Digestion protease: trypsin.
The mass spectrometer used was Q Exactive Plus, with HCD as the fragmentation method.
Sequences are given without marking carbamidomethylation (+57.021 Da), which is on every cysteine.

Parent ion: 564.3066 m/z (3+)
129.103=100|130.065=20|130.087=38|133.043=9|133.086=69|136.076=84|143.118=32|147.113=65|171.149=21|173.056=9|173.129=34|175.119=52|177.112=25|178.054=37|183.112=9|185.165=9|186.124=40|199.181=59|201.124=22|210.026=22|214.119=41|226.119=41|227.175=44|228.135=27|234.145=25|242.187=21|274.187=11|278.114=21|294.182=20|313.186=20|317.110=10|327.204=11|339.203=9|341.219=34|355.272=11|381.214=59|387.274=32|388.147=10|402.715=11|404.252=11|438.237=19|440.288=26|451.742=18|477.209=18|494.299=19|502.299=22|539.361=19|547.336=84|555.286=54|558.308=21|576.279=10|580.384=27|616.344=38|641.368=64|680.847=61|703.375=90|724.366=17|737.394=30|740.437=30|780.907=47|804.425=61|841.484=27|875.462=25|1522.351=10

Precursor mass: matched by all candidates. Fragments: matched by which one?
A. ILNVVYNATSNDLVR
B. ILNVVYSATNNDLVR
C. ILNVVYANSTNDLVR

Choice A, ILNVVYNATSNDLVR. Matched b and y fragment ions: 14 for A, 10 for B and 11 for C.

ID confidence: 99%
Peak assignments:
136.076,Y immonium
175.119,y1
199.181,a2
227.175,b2
274.187,y2
313.186,internal-NVV
317.110,internal-SND
327.204,internal-LNV
341.219,b3
387.274,y3
402.715,y7^2
438.237,y8^2
440.288,b4
502.299,y4
539.361,b5
558.308,parent-H2O^3
616.344,y5
703.375,y6
724.366,y13-NH3^2
780.907,y14-NH3^2
804.425,y7
875.462,y8